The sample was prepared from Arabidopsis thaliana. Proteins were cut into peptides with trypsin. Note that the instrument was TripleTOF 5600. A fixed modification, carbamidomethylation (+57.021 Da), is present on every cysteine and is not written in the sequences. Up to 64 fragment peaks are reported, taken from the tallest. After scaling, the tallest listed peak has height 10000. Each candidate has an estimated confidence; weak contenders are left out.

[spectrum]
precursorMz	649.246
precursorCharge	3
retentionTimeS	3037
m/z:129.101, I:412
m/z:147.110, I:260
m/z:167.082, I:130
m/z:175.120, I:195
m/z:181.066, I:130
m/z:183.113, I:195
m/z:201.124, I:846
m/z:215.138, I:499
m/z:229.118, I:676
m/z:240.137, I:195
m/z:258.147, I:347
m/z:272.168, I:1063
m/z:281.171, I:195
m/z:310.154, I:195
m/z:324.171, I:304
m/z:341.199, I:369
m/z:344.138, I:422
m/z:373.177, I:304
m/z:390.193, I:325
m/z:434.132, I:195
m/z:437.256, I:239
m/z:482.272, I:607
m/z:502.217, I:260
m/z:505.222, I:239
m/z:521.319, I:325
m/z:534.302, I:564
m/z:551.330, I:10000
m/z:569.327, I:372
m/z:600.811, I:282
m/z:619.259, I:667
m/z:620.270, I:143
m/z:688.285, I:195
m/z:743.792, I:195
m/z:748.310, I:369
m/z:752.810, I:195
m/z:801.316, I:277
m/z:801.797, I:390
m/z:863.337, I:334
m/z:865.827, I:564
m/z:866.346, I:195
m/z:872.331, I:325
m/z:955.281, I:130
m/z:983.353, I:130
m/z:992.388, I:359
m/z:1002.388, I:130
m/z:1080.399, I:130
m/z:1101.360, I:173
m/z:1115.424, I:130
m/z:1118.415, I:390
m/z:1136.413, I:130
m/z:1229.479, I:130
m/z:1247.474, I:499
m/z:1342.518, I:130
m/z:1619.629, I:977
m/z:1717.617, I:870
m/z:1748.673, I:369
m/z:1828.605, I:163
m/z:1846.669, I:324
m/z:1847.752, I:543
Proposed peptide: VEDEKEGS(+79.97)EDENDNEK
Probability: 99%
Mods: phosphorylation on S8
Chemical formula: C72H113N20O41P
Bonds covered: 10 of 15
Measured neutral mass: 1944.716 Da
Order not shown by the fragments: E4-S8, N14-E15
Fragment matches: y14-H3PO4 1619.629 | y14 1717.617 | a2 201.124 | b2 229.118 | y5 619.259 | y11-H3PO4 1247.474 | y1-H2O 129.101 | y13++ 801.797 | y10-H3PO4 1118.415 | y6 748.310 | y15-H3PO4 1748.673 | y8 992.388 | y2-H2O 258.147 | y7 863.337 | y3 390.193 | y15 1846.669 | y3-NH3 373.177 | y1 147.110 | internal EDEK 502.217 | y4 505.222 | y12-H3PO4++ 688.285 | y13-H3PO4++ 752.810 | y15-H2O 1828.605 | b11-H3PO4 1229.479